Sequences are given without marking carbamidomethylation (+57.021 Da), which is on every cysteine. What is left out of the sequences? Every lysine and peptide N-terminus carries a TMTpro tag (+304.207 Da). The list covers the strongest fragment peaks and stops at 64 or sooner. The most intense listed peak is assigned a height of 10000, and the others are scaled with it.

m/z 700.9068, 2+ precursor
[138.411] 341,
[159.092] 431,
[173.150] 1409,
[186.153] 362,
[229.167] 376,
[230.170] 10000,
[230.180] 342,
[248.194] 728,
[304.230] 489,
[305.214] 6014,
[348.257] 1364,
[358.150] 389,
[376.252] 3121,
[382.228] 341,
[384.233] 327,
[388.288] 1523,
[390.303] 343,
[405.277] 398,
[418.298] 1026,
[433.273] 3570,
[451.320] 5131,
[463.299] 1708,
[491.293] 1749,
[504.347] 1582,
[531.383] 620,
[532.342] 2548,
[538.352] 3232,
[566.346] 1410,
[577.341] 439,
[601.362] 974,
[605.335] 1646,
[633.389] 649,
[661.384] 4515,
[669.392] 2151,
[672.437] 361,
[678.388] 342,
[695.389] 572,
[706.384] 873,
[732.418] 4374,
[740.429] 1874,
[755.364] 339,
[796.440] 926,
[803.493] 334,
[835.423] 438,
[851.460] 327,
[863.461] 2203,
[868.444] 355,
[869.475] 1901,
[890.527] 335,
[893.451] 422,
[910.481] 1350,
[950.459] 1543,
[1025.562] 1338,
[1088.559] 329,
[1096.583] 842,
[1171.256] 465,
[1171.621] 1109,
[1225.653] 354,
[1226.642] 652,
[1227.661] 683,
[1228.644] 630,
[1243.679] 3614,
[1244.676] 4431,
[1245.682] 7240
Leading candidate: AGVEAMSK - 99%
Bonds covered: 7 of 7
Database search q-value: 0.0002
Protein match: 2,4-dienoyl-CoA reductase [(3E)-enoyl-CoA-producing], mitochondrial (DECR1, Q16698)
Location: 215-222
Taxon: Homo sapiens
Observed mass: 1399.799 Da
Order taken from the database: none
Fragment matches:
305.214: tag ion
348.257: a1
376.252: b1
405.277: a2
433.273: b2
451.320: y1
504.347: a3
532.342: b3
538.352: y2
633.389: a4
661.384: b4
669.392: y3
732.418: b5
740.429: y4
851.460: y5-H2O
863.461: b6
869.475: y5
1025.562: y7

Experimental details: Taxonomy: Homo sapiens. The digesting enzyme was trypsin. Data were collected with HCD fragmentation on Orbitrap Exploris 480.